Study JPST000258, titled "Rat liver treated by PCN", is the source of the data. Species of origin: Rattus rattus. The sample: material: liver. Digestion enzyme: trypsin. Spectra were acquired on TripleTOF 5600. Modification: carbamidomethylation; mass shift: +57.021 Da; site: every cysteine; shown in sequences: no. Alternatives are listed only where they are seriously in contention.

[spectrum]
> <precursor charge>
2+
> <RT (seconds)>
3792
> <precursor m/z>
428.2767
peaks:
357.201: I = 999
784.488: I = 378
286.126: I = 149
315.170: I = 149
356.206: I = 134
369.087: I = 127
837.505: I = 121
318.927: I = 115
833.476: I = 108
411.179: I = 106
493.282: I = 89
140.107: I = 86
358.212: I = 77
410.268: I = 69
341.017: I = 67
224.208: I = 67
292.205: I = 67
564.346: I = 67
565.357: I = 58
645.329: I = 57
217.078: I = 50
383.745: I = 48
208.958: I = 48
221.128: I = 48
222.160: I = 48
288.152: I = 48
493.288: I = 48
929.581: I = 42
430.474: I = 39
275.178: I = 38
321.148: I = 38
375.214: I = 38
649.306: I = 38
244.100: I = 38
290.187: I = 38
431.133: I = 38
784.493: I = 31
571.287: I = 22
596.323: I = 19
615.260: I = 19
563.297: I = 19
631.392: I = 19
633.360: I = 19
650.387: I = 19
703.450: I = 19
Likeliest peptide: unknown